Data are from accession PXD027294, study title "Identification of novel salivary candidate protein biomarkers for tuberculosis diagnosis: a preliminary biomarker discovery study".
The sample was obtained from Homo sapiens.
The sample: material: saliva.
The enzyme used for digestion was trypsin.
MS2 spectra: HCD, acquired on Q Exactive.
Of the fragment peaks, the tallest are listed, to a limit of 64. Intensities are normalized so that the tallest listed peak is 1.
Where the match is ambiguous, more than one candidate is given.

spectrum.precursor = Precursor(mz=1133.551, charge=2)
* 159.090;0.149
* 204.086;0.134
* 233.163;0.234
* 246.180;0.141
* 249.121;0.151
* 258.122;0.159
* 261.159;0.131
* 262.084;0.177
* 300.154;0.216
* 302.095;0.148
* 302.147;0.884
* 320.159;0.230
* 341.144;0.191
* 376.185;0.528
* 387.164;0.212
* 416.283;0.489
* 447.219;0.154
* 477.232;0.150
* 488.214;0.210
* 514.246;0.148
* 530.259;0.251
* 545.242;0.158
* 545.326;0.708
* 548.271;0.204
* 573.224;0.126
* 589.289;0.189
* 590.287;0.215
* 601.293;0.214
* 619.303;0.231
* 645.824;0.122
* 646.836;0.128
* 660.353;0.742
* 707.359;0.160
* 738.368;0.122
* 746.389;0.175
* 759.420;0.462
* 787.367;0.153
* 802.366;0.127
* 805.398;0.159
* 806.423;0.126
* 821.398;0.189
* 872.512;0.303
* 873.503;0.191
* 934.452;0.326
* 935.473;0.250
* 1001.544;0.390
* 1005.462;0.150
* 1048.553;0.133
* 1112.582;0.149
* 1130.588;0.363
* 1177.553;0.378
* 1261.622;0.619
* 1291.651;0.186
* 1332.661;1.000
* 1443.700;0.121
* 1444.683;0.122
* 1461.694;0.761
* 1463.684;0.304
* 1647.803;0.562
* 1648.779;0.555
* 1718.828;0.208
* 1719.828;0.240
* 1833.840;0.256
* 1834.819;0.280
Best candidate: ATFLDAWEAMEELVDEGLVK [firm, 99%]
Elemental formula: C102H156N22O34S
Intensity explained: 69%
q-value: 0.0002
Protein match: Aldo-keto reductase family 1 member B10 (AKR1B10, O60218)
Measured neutral mass: 2265.087 Da
Stretches of unproven order: A1-F3, G17-L18, V19-K20
Annotated peaks:
* 159.090;0.149 "immonium W"
* 204.086;0.134 "n/a"
* 233.163;0.234 "int(FL-CO)"
* 246.180;0.141 "y2"
* 249.121;0.151 "int(TF)"
* 258.122;0.159 "int(AW)"
* 261.159;0.131 "int(FL)"
* 262.084;0.177 "n/a"
* 300.154;0.216 "int(LDA)"
* 302.095;0.148 "int(DEG)"
* 302.147;0.884 "b3-H2O"
* 320.159;0.230 "b3"
* 341.144;0.191 "n/a"
* 376.185;0.528 "int(FLD)"
* 387.164;0.212 "int(AWE)"
* 416.283;0.489 "y4"
* 447.219;0.154 "int(FLDA)"
* 477.232;0.150 "int(TFLD)"
* 488.214;0.210 "n/a"
* 514.246;0.148 "n/a"
* 530.259;0.251 "b5-H2O"
* 545.242;0.158 "n/a"
* 545.326;0.708 "y5"
* 548.271;0.204 "b5"
* 573.224;0.126 "n/a"
* 589.289;0.189 "n/a"
* 590.287;0.215 "n/a"
* 601.293;0.214 "b6-H2O"
* 619.303;0.231 "b6"
* 645.824;0.122 "n/a"
* 646.836;0.128 "n/a"
* 660.353;0.742 "y6"
* 707.359;0.160 "n/a"
* 738.368;0.122 "n/a"
* 746.389;0.175 "n/a"
* 759.420;0.462 "y7"
* 787.367;0.153 "b7-H2O"
* 802.366;0.127 "n/a"
* 805.398;0.159 "n/a"
* 806.423;0.126 "n/a"
* 821.398;0.189 "n/a"
* 872.512;0.303 "y8"
* 873.503;0.191 "n/a"
* 934.452;0.326 "n/a"
* 935.473;0.250 "n/a"
* 1001.544;0.390 "y9"
* 1005.462;0.150 "b9"
* 1048.553;0.133 "n/a"
* 1112.582;0.149 "y10-H2O"
* 1130.588;0.363 "y10"
* 1177.553;0.378 "n/a"
* 1261.622;0.619 "y11"
* 1291.651;0.186 "n/a"
* 1332.661;1.000 "y12"
* 1443.700;0.121 "y13-H2O"
* 1444.683;0.122 "y13-NH3"
* 1461.694;0.761 "y13"
* 1463.684;0.304 "n/a"
* 1647.803;0.562 "y14"
* 1648.779;0.555 "n/a"
* 1718.828;0.208 "y15"
* 1719.828;0.240 "y15+i"
* 1833.840;0.256 "y16"
* 1834.819;0.280 "n/a"